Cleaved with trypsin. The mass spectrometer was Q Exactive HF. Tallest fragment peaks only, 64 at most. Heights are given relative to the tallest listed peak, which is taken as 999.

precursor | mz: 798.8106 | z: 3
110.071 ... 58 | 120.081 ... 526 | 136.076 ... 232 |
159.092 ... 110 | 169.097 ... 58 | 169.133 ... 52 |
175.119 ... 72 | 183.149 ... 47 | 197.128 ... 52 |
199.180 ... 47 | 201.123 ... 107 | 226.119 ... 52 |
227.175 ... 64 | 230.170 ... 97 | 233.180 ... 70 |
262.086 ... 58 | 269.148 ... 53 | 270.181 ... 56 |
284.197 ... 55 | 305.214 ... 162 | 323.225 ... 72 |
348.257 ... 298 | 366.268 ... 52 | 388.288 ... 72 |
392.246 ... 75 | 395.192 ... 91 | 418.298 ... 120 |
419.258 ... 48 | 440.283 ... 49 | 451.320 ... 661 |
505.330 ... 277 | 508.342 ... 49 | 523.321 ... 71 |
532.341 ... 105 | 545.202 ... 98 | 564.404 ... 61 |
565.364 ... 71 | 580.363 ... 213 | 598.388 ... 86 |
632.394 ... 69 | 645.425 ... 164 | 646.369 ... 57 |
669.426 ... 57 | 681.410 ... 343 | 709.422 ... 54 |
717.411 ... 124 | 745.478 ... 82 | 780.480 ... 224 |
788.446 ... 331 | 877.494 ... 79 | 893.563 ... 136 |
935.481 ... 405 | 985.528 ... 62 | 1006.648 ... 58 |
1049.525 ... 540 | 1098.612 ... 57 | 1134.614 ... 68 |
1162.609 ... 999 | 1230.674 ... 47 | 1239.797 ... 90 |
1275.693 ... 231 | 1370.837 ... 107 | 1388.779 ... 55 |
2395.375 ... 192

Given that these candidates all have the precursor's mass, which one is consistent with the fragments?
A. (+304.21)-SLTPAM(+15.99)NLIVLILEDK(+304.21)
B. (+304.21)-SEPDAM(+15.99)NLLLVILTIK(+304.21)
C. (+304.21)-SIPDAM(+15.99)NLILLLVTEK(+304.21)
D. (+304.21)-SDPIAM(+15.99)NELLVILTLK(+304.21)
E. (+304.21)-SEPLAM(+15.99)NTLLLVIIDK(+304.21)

Option C. Matches among the b and y ions: 3 for A, 3 for B, 15 for C, 7 for D and 2 for E.

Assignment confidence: 99%
Peak assignments: 199.18 is int(LI-CO), 201.12 is int(VT), 227.18 is int(LI), 262.09 is int(M(+15.99)N), 305.21 is cleaved tag, 392.25 is b1, 451.32 is y1, 505.33 is b2, 545.20 is int(PDAM(+15.99)N), 580.36 is y2, 681.41 is y3, 717.41 is b4, 780.48 is y4, 788.45 is b5, 893.56 is y5, 935.48 is b6, 985.53 is b7-CH4SO, 1006.65 is y6, 1049.53 is b7, 1098.61 is b8-CH4SO, 1134.61 is a8, 1162.61 is b8, 1275.69 is b9, 1388.78 is b10